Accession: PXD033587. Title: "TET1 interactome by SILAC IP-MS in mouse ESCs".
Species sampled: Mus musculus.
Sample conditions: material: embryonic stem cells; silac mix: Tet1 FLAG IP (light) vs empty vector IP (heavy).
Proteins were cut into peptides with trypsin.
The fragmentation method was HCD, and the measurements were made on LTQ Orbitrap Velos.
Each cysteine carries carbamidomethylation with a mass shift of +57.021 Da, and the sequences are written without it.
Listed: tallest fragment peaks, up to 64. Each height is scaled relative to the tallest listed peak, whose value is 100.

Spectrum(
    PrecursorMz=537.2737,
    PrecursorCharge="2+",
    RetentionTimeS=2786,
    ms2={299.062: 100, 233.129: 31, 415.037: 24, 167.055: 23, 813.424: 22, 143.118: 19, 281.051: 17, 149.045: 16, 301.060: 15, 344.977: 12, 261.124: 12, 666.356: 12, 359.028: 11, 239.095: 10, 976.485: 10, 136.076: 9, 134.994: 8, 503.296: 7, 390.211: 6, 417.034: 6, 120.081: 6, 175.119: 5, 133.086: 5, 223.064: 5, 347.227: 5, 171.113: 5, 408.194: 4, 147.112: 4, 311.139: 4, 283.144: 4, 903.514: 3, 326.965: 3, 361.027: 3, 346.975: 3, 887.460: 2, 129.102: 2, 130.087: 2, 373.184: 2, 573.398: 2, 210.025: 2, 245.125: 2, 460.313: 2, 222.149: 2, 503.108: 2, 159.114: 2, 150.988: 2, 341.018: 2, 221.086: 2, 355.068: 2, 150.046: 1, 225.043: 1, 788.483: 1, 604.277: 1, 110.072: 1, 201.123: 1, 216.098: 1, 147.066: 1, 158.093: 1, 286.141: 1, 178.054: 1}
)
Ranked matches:
#1 PYFYLGASR | 0.99
Mods: none; Elemental formula: C52H72N12O13; Bonds covered: 6 of 8; Protein: E3 ubiquitin-protein ligase TRIM35 (Trim35, Q8C006); Organism: Mus musculus; Order not fixed by the main ion series: G6-S8
Fragment ions:
175.119 → y1 +R
390.211 → y4 +GAS
503.296 → y5 +L
666.356 → y6 +Y
813.424 → y7 +F
976.485 → y8 +Y
261.124 → b2 +PY
408.194 → b3 +F
158.093 → y1-NH3
245.125 → y2-NH3
373.184 → y4-NH3
233.129 → a2
216.098 → int GAS
120.081 → imm. F
136.076 → imm. Y